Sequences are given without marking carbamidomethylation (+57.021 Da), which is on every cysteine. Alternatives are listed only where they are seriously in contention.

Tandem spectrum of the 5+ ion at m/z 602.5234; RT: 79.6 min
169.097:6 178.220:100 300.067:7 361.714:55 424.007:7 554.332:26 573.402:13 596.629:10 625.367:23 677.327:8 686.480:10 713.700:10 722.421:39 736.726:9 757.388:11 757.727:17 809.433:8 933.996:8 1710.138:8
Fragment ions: 361.71 (y8^2+); 722.42 (y8); 554.33 (y6); 625.37 (y7); 677.33 (b10-NH3^2+); 169.10 (int. PA)
Likeliest peptide: QFFLQFHFKM[+15.9949]EKPPAPPSLPAGPPGVK
Conf.: 60%
Competing matches: n/a
Measured neutral mass: 3007.581 Da

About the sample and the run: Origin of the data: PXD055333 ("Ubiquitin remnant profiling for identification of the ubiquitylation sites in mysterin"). Material from Homo sapiens was analysed. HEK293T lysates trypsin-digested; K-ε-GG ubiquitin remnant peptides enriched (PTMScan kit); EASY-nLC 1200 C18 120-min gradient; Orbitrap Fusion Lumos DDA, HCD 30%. Conditions of this sample: strain: HEK293T; material: cells; genotype: mysterin RING finger and RZ finger mutant (H4014N/H4509A) overexpression; extract: K-ε-GG ubiquitin remnant peptide enrichment. Digest: trypsin. Instrument: Orbitrap Fusion Lumos, HCD.